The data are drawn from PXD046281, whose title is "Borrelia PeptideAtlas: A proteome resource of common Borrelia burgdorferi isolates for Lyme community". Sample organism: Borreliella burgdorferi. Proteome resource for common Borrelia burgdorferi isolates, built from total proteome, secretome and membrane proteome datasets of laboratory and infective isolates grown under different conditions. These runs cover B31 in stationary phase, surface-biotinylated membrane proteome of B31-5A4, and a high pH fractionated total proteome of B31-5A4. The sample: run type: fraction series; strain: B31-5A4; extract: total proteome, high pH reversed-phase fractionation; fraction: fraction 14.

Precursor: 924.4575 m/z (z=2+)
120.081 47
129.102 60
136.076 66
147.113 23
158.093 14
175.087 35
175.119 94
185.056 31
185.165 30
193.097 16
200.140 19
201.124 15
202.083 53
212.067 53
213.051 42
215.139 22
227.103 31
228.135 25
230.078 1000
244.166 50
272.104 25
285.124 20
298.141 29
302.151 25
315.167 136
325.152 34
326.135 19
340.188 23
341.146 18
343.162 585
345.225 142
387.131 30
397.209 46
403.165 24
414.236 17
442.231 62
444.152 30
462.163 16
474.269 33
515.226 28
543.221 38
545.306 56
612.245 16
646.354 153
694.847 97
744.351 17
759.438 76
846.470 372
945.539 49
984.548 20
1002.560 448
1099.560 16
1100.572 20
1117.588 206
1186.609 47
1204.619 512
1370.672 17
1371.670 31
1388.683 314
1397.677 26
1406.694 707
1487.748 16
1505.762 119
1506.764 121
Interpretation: DNLVW[Oxidation]SDGVSITAEGIR (prob. 0.99)
Modifications: oxidation on W5; Formula: C79H126N22O29; Calculated mass: 1846.9061 Da; Mass error: -3.1 ppm; Precursor neutral mass: 1846.900 Da; Order taken from the database: D1-N2, G15-I16
What each peak is: 175.119 -> y1 | 345.225 -> y3 | 474.269 -> y4 | 545.306 -> y5 | 646.354 -> y6 | 759.438 -> y7 | 846.470 -> y8 | 945.539 -> y9 | 1002.560 -> y10 | 1117.588 -> y11 | 1204.619 -> y12 | 1406.694 -> y13 | 1505.762 -> y14 | 230.078 -> b2 | 343.162 -> b3 | 442.231 -> b4 | 158.093 -> y1-NH3 | 984.548 -> y10-H2O | 1186.609 -> y12-H2O | 1388.683 -> y13-H2O | 694.847 -> y13-H2O(2+) | 1487.748 -> y14-H2O | 212.067 -> b2-H2O | 213.051 -> b2-NH3 | 325.152 -> b3-H2O | 326.135 -> b3-NH3 | 202.083 -> a2 | 315.167 -> a3 | 414.236 -> a4 | 200.140 -> internal NL-CO | 201.124 -> internal SI | 215.139 -> internal IT | 228.135 -> internal NL | 302.151 -> internal VW[Oxidation] | 462.163 -> internal W[Oxidation]SDG | 1506.764 -> y14 isotope